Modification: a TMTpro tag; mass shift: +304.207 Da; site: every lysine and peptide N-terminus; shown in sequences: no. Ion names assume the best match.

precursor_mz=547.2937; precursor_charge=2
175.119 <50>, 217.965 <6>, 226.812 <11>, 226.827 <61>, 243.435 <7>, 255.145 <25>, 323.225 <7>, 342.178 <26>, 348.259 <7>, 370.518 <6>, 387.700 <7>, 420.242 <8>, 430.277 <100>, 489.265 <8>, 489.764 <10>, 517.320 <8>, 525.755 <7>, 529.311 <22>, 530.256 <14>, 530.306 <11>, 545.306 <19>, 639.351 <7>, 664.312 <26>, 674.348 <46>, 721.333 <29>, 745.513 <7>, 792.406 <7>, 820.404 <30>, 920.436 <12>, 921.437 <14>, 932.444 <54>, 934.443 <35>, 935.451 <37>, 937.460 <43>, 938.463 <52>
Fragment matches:
  175.119 y1
  430.277 y4
  545.306 y5
  674.348 y6
  420.242 b1
  664.312 b3
  721.333 b4
  820.404 b5
  792.406 a5
Sequence: DEDGVVR
Assignment confidence: 99%
Close rivals: none close
Formula: C39[13C]7H77N11[15N]2O17; Monoisotopic mass: 1092.5736 Da; Mass error: -0.7 ppm; Cleavages seen: 6 of 6; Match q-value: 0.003; Order not fixed by the main ion series: none

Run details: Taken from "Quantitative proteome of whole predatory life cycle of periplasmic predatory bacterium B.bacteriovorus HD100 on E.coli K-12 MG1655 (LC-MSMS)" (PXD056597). The sample under study is from Bdellovibrio bacteriovorus HD100. Conditions of this sample: strain: HD100 and K-12 MG1655; material: cell pellet; genotype: wild type; medium: Ca/HEPES buffer. The protein sample was treated with trypsin for digestion. Acquisition was done on Orbitrap Fusion Lumos.